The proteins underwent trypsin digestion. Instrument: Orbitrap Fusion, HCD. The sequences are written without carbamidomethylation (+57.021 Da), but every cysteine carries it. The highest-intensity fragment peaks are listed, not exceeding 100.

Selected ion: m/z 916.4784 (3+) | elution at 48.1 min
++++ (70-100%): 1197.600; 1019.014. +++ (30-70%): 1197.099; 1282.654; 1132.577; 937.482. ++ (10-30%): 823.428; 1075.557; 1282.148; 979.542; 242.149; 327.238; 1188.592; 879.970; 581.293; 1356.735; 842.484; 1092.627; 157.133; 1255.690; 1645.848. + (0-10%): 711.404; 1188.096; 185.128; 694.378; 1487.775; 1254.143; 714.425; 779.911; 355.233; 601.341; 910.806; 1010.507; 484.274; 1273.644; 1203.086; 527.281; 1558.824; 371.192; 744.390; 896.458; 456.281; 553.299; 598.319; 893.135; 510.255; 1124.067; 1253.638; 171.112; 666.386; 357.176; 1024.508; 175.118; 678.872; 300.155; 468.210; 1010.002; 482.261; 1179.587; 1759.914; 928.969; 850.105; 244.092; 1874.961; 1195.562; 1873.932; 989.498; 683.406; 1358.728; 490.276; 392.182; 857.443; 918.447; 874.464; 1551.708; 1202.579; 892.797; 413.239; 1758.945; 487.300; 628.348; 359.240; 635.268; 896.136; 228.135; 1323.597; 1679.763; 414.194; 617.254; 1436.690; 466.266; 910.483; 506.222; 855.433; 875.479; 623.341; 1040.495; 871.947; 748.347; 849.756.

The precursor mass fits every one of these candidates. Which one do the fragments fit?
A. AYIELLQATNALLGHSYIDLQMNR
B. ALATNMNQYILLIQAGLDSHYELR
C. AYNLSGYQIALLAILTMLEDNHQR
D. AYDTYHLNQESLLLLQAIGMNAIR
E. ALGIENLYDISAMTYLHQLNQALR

Select E (ALGIENLYDISAMTYLHQLNQALR). b and y ions matched in the spectrum: 1 for A, 3 for B, 2 for C, 2 for D and 36 for E.

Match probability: 0.99
Fragment assignments: y20++ M+1 1197.600, y17++ 1019.014, y20++ 1197.099, y22++ M+1 1282.654, y19++ 1132.577, y16++ 937.482, y14++ 823.428, y18++ 1075.557, y22++ 1282.148, y8 979.542, b3 242.149, a4 327.238, y20-NH3++ 1188.592, y15++ 879.970, b6-NH3 581.293, y11 1356.735, y7 842.484, y9 1092.627, a2 157.133, y10 1255.690, y14 1645.848, b7 711.404, y20-H2O++ 1188.096, b2 185.128, b7-NH3 694.378, y12 1487.775, y21++ M+1 1254.143, y6 714.425, y13++ 779.911, b4 355.233, y5 601.341, precursor-NH3+++ 910.806, y17-NH3++ 1010.507, b5 484.274, y22-NH3++ 1273.644, y13 1558.824, y12++ 744.390, a5 456.281, b6 598.319, y23+++ M+1 893.135, y19-NH3++ 1124.067, y21++ 1253.638, internal LG 171.112, internal IEN 357.176, y1 175.118, y11++ 678.872, internal GIE 300.155, y17-H2O++ 1010.002, y16-NH3++ 928.969, internal EN 244.092, b9 989.498, a7 683.406, y8++ 490.276, internal LYD 392.182, b8-NH3 857.443, b8 874.464, y23+++ 892.797, internal LGIE 413.239, y15 1758.945, y4 487.300, y10++ 628.348, y3 359.240, internal NL 228.135, b5-H2O 466.266, internal NLYD 506.222